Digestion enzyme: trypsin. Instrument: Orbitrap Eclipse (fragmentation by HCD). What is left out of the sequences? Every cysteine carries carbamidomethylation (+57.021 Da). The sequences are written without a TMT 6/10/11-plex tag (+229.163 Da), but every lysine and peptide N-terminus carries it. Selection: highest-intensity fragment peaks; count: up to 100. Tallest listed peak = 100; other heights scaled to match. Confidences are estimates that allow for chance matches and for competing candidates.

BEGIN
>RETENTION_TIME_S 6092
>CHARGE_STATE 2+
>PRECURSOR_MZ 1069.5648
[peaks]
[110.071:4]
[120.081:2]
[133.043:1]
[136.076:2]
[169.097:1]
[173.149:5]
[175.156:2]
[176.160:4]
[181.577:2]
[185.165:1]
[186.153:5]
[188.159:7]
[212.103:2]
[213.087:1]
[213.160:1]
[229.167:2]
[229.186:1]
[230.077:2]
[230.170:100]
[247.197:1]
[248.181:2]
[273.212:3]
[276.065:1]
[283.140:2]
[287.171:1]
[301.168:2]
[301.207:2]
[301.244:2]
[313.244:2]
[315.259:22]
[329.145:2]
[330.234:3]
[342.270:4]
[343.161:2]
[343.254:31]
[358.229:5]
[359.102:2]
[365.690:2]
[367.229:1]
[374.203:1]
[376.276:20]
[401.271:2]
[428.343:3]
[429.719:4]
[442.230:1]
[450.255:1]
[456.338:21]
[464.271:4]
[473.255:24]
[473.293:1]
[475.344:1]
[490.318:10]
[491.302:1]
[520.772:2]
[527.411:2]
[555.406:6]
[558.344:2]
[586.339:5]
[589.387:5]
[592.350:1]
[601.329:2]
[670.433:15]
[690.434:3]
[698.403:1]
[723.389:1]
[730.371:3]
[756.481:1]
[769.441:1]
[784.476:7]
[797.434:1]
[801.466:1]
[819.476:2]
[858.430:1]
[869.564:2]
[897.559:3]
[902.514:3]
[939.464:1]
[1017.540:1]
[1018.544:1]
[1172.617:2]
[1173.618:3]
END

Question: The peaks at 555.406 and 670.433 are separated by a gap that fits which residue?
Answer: The interval measures 115.027 and matches aspartate (D), residue mass 115.027.

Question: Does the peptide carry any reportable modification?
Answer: Yes. Modification list: oxidation on M9.

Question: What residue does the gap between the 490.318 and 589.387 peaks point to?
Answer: It works out to 99.069, which fits valine (V) (residue mass 99.068).

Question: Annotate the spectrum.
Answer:
376.276: y1
490.318: y2
589.387: y3
690.434: y4
819.476: y5
343.254: b1
456.338: b2
555.406: b3
670.433: b4
784.476: b5
897.559: b6
1172.617: b8
473.293: y2-NH3
801.466: y5-H2O
902.514: y6-CH4SO
1017.540: y7-CH4SO
315.259: a1
428.343: a2
527.411: a3
756.481: a5
869.564: a6
329.145: internal VDN
343.161: internal DNL
442.230: internal LVDN
133.043: immonium C(cam)
230.170: intact tag
1018.544: y7-CH4SO isotope
1173.618: b8 isotope

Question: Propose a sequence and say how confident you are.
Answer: ILVDNLCDM(+15.99)ETVNK - very strong, 99%

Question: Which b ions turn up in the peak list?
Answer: b1, b2, b3, b4, b5, b6 and b8.

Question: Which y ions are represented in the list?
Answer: y1, y2, y3, y4 and y5.

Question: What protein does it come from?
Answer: Protein phosphatase 1 regulatory subunit 12A (Ppp1r12a, Q9DBR7), residues 250 to 263.